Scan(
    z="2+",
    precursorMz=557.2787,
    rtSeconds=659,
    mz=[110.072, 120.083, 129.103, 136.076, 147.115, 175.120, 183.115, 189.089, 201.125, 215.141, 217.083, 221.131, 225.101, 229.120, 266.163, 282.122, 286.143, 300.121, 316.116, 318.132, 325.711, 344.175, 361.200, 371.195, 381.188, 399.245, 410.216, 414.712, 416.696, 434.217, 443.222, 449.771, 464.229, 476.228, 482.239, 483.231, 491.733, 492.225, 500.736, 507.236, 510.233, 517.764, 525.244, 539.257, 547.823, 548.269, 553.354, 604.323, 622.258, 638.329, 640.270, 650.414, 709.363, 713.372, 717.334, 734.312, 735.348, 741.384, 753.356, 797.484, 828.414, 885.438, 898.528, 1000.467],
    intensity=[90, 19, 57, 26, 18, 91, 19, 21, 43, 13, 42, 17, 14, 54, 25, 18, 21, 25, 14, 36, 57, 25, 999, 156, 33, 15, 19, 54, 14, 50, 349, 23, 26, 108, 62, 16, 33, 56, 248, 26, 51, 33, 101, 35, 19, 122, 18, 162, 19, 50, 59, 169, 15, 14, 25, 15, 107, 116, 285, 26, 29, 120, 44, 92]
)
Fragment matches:
ion	m/z
y2	361.200
y7^2	443.222
b7	753.356
y8^2	500.736
y4	604.323
y5^2	371.195
precursor-H2O^2	548.269
y7	885.438
y5	741.384
y3	476.228
b7-H2O	735.348
y8	1000.467
y1	175.120
Imm-H	110.072
a5	482.239
b5-H2O	492.225
b2	229.120
y6^2	414.712
b5	510.233
b6	638.329
y7-H2O^2	434.217
a2	201.125
y8-H2O^2	491.733
int(HKD)	381.188
y6	828.414
y2-NH3	344.175
int(HK)	266.163
b3	286.143
int(GSHK)	410.216
int(GSH)	282.122
int(SH)	225.101
Ranked matches: {"LDGSHKDWR": "very strong"}
Modifications: none
Calculated monoisotopic mass: 1112.5363 Da
Precursor error: +5.9 ppm
Backbone bonds with an ion: 8 of 8
Protein match: Glyceraldehyde-3-phosphate dehydrogenase (gap, A0A4P6HKA0)
Position in protein: 186-194
Neutral mass: 1112.543 Da
Cleavage: one end was not made by the enzyme

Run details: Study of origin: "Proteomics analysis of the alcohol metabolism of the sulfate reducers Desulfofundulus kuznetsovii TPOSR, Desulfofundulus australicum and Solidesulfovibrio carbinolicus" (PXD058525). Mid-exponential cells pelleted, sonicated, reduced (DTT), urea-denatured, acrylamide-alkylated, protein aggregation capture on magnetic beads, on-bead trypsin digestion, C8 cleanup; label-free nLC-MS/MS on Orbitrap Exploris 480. Proteolysis was carried out with trypsin. MS2 spectra: HCD, acquired on Orbitrap Exploris 480.